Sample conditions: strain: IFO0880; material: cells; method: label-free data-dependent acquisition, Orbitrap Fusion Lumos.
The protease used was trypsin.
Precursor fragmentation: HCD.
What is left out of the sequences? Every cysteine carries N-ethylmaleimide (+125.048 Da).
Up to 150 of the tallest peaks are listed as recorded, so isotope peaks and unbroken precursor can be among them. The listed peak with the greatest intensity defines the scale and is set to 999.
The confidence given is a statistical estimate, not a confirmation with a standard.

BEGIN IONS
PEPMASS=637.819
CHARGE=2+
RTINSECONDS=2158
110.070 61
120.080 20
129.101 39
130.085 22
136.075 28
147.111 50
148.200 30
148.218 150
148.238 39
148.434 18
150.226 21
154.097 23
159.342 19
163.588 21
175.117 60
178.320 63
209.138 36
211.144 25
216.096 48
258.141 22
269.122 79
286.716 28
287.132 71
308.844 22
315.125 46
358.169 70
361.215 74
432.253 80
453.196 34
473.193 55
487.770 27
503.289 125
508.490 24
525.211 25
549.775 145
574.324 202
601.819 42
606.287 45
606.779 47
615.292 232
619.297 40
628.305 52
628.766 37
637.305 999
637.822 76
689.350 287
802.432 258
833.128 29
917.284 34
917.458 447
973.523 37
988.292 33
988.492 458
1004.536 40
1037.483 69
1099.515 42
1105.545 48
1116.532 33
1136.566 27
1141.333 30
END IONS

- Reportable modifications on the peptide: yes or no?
  No, there is none to report.

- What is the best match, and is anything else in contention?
  ASQADLDAAASVR (confidence 99%)

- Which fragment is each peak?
  175.117 y1, 361.215 y3, 432.253 y4, 503.289 y5, 574.324 y6, 689.350 y7, 802.432 y8, 917.458 y9, 988.492 y10, 287.132 b3, 358.169 b4, 473.193 b5, 549.775 y11-H2O++, 269.122 b3-H2O, 216.096 int. SQ, 258.141 int. ASV, 315.125 int. QAD

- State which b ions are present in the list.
  b3, b4 and b5.

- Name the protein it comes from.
  Uncharacterized protein (FGENESH: predicted gene_13.198, A0A0K3CP80, Rhodotorula toruloides), residues 139 to 151; number of other genes with the same peptide: 1.

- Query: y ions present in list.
  y1, y3, y4, y5, y6, y7, y8, y9 and y10.

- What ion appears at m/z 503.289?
  For m/z 503.289, the assignment is y5: the last 5 residues (AASVR), charge 1+.